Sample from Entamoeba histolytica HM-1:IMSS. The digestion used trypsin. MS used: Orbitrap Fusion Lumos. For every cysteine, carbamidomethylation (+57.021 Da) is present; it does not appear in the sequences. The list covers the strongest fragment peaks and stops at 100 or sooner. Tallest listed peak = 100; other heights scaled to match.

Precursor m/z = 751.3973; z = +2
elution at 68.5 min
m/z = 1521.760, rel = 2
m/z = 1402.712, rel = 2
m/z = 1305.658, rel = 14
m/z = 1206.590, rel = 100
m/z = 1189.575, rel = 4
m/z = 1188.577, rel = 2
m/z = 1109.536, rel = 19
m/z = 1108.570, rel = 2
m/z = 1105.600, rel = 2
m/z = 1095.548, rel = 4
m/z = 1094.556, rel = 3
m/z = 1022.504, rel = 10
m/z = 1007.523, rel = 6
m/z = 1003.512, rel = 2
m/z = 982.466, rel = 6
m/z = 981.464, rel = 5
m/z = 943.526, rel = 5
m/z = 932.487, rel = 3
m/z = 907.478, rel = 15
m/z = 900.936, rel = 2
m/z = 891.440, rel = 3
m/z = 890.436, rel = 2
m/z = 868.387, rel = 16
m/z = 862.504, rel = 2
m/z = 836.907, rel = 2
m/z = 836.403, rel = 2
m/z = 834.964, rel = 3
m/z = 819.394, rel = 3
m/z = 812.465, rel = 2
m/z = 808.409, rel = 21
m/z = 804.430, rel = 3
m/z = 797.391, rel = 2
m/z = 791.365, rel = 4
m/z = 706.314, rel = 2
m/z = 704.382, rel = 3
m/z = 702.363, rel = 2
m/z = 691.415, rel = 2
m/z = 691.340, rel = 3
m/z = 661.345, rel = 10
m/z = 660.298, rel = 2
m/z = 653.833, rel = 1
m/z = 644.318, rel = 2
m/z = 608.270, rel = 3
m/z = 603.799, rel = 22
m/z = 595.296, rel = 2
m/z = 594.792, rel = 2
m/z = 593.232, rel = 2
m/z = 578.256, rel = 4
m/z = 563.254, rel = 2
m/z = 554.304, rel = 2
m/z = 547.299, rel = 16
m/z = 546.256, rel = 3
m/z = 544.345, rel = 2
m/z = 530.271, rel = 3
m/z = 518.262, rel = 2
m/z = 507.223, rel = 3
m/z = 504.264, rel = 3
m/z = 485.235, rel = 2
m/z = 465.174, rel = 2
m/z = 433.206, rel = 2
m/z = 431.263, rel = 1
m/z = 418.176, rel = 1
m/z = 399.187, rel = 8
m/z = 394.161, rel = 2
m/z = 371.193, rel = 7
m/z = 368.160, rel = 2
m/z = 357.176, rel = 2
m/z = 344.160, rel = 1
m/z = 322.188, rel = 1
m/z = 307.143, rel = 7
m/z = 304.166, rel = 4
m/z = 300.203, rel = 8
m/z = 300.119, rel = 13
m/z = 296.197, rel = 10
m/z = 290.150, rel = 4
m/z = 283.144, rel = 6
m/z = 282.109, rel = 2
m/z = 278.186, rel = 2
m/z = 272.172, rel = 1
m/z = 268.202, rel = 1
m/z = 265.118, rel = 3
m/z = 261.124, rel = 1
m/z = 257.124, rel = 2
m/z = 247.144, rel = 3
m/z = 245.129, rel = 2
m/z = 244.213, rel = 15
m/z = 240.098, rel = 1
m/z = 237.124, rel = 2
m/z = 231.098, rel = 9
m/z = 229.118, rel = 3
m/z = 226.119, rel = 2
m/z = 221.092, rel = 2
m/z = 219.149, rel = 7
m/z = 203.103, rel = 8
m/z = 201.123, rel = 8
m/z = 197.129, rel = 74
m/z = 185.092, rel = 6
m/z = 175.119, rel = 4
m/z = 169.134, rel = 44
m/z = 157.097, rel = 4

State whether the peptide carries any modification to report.
Negative.

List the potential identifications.
VPVPSDVFNPQFR (almost certain, 99%)

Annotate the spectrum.
175.119 [y1] | 322.188 [y2] | 547.299 [y4] | 661.345 [y5] | 808.409 [y6] | 907.478 [y7] | 1022.504 [y8] | 1109.536 [y9] | 1206.590 [y10] | 603.799 [y10++] | 1305.658 [y11] | 1402.712 [y12] | 197.129 [b2] | 296.197 [b3] | 530.271 [y4-NH3] | 644.318 [y5-NH3] | 1188.577 [y10-H2O] | 594.792 [y10-H2O++] | 278.186 [b3-H2O] | 169.134 [a2] | 268.202 [a3] | 157.097 [internal-PS-CO] | 185.092 [internal-PS] | 219.149 [internal-VF-CO] | 226.119 [internal-PQ] | 247.144 [internal-VF] | 282.109 [internal-PSD-H2O] | 300.119 [internal-PSD] | 399.187 [internal-VPSD] | 546.256 [internal-PSDVF] | 660.298 [internal-PSDVFN] | 595.296 [y10-H2O++ isotope]

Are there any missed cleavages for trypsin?
The peptide contains none.

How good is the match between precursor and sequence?
Theoretical m/z = 751.3935, thus error = +5.0 ppm.